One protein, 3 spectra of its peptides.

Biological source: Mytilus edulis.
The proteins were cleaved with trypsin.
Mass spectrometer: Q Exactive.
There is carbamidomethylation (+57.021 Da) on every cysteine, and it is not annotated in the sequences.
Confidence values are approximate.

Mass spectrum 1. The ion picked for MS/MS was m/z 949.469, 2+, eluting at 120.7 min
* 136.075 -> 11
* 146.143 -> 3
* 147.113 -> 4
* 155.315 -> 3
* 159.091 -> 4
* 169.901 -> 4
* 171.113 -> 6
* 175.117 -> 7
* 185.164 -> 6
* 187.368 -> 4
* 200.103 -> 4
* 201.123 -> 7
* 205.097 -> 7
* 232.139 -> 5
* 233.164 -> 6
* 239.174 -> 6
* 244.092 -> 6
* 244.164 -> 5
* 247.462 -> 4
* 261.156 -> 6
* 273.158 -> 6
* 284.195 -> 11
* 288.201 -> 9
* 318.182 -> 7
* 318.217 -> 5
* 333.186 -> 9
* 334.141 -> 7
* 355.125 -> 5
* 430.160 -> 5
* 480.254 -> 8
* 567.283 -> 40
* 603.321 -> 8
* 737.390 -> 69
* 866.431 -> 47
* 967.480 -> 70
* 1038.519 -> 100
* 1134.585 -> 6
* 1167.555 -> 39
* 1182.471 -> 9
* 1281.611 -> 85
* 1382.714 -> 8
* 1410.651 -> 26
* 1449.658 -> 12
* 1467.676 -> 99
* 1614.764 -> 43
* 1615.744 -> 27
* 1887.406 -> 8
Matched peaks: 175.117 (y(1) +R), 232.139 (y(2) +G), 333.186 (y(3) +T), 480.254 (y(4) +F), 567.283 (y(5) +S), 737.390 (y(7) +GL), 866.431 (y(8) +E), 967.480 (y(9) +T), 1038.519 (y(10) +A), 1167.555 (y(11) +E), 1281.611 (y(12) +N), 1410.651 (y(13) +E), 1467.676 (y(14) +G), 171.113 (b(2) +IG), 284.195 (b(3) +I), 1449.658 (y(14)-H2O), 201.123 (int(LS)), 205.097 (int(FG)), 233.164 (int(IF-CO)), 244.092 (int(EN)), 261.156 (int(IF)), 318.182 (int(GIF)), 334.141 (int(FGE))
Candidate: IGIFGENEATEGLSFTGR
Conf.: 99%

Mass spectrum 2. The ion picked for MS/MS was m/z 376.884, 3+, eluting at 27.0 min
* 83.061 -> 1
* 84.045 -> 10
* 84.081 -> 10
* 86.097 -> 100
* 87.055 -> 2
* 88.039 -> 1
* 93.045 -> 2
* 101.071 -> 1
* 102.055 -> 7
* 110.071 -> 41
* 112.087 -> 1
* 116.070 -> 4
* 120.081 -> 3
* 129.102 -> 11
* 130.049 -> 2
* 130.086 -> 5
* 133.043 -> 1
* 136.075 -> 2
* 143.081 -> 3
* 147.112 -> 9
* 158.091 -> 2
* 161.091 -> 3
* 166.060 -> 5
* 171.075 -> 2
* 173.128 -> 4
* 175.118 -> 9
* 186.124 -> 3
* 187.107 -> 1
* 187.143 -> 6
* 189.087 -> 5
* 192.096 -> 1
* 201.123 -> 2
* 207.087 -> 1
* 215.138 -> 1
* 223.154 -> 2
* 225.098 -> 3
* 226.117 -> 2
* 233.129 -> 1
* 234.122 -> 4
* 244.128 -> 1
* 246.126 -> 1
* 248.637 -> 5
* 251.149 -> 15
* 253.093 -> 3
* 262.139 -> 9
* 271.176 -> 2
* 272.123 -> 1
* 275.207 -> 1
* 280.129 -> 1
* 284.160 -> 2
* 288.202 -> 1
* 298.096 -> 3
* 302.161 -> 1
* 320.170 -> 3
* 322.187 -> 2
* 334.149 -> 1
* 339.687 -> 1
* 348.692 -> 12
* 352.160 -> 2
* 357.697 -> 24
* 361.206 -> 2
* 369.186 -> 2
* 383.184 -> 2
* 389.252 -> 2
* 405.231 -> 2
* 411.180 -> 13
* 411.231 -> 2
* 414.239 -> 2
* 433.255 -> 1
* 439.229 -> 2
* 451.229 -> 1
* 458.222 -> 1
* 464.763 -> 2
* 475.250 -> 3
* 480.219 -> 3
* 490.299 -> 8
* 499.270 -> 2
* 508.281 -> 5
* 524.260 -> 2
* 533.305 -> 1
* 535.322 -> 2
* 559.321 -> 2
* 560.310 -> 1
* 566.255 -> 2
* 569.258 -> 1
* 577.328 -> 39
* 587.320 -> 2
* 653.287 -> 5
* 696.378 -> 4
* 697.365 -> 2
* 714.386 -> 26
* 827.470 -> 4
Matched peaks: 175.118 (y(1) +R), 288.202 (y(2) +L), 389.252 (y(3) +T), 490.299 (y(4) +T), 577.328 (y(5) +S), 714.386 (y(6) +H), 357.697 (y(6)^2), 827.470 (y(7) +I), 414.239 (y(7)^2), 464.763 (y(8)^2 +T), 508.281 (y(9)^2 +S), 201.123 (b(2) +IS), 158.091 (y(1)-NH3), 271.176 (y(2)-NH3), 186.124 (y(3)-H2O^2), 559.321 (y(5)-H2O), 696.378 (y(6)-H2O), 697.365 (y(6)-NH3), 348.692 (y(6)-H2O^2), 405.231 (y(7)-H2O^2), 499.270 (y(9)-H2O^2), 284.160 (b(3)-H2O), 173.128 (a(2)), 161.091 (int(ST-CO)), 171.075 (int(ST-H2O)), 187.143 (int(TI-CO)), 189.087 (int(ST)), 207.087 (int(HS-H2O)), 215.138 (int(TI)), 223.154 (int(IH-CO)), 225.098 (int(HS)), 251.149 (int(IH)), 439.229 (int(STIH)), 86.097 (immonium L/I), 110.071 (immonium H), 112.087 (immonium R-NH3)
Candidate: ISTIHSTTLR
Conf.: 99%

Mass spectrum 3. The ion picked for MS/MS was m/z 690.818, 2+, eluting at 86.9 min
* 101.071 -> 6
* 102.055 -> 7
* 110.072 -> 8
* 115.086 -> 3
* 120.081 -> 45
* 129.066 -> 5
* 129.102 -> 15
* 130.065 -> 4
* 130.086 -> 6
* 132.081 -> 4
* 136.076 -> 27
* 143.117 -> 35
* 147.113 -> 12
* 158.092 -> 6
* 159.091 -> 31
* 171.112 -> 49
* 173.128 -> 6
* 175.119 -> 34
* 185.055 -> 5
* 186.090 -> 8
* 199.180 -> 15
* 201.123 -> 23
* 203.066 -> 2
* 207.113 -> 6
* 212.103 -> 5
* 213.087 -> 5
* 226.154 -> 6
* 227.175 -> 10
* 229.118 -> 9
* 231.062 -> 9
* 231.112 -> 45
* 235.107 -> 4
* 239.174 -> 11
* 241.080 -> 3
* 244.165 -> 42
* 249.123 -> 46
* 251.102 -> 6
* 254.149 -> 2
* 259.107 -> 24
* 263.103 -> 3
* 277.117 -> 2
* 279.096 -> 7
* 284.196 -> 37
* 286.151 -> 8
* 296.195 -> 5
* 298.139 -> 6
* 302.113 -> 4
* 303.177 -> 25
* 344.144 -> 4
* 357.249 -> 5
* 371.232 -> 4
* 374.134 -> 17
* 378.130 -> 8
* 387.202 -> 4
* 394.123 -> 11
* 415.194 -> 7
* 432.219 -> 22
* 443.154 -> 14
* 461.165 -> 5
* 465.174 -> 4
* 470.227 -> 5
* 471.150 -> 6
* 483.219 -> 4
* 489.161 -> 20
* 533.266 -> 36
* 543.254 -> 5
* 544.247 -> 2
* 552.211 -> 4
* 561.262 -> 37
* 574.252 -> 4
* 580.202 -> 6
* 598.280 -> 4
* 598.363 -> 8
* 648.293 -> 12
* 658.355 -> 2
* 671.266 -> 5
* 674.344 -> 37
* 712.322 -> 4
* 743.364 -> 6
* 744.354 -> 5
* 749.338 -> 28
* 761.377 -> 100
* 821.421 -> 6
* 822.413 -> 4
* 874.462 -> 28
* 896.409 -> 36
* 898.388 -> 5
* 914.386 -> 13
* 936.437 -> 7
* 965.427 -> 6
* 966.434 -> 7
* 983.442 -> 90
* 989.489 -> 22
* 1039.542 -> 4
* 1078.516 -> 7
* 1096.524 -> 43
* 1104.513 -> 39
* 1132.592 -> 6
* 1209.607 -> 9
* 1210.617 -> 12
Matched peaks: 175.119 (y(1) +R), 303.177 (y(2) +Q), 432.219 (y(3) +E), 561.262 (y(4) +E), 674.344 (y(5) +I), 761.377 (y(6) +S), 874.462 (y(7) +L), 989.489 (y(8) +D), 1104.513 (y(9) +D), 277.117 (b(2) +EF), 158.092 (y(1)-NH3), 286.151 (y(2)-NH3), 415.194 (y(3)-NH3), 543.254 (y(4)-H2O), 743.364 (y(6)-H2O), 744.354 (y(6)-NH3), 259.107 (b(2)-H2O), 374.134 (b(3)-H2O), 489.161 (b(4)-H2O), 102.055 (a(1)), 249.123 (a(2)), 344.144 (int(DDL)), 378.130 (int(FDD)), 101.071 (immonium Q), 120.081 (immonium F)
Candidate: EFDDLSIEEQR
Conf.: 99%

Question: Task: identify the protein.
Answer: Calcium-transporting ATPase (MEDL_15217, A0A8S3R0W7).

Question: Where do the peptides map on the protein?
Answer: ISTIHSTTLR (73-82), IGIFGENEATEGLSFTGR (547-564), EFDDLSIEEQR (565-575).

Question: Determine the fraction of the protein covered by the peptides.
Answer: 4%, that is 39 of 907 residues.